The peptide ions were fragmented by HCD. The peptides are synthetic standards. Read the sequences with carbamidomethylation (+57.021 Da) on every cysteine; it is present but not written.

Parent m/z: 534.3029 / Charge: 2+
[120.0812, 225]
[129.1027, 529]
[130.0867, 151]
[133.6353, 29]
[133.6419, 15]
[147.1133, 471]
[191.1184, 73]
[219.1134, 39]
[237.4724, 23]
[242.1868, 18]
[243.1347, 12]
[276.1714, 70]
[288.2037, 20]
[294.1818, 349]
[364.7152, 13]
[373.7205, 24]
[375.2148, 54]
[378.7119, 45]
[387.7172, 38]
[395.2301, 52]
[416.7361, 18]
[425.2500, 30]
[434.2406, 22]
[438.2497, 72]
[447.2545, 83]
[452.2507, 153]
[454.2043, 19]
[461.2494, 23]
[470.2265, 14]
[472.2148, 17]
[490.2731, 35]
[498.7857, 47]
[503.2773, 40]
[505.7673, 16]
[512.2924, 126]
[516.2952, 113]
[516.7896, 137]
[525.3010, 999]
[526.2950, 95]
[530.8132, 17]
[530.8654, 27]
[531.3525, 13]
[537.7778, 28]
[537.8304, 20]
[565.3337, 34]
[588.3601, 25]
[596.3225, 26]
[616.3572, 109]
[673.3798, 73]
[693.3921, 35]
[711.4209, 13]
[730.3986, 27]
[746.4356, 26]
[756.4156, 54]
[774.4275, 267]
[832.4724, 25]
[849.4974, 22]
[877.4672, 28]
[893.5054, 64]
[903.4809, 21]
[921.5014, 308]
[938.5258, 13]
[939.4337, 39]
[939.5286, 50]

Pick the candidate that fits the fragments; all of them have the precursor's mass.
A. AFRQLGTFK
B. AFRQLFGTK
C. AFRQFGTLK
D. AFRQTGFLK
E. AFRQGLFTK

Chosen: A (AFRQLGTFK).

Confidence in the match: very strong, 99%
Fragment annotation:
120.08 → imm. F
129.10 → y_1-H2O
130.09 → y_1-NH3
147.11 → y_1
191.12 → a_2
219.11 → b_2
243.13 → b_4-H2O++
276.17 → y_2-H2O
294.18 → y_2
375.21 → b_3
378.71 → b_7-H2O++
387.72 → b_7++
395.23 → y_3
416.74 → y_7-NH3++
425.25 → y_7++
434.24 → y_4-H2O
452.25 → y_4
461.25 → b_8++
490.27 → y_8-NH3++
498.79 → y_8++
503.28 → b_4
525.30 → precursor-H2O++
565.33 → y_5
588.36 → a_5
616.36 → b_5
673.38 → b_6
693.39 → y_6
746.44 → a_7
756.42 → b_7-H2O
774.43 → b_7
832.47 → y_7-NH3
849.50 → y_7
893.51 → a_8
903.48 → b_8-H2O
921.50 → b_8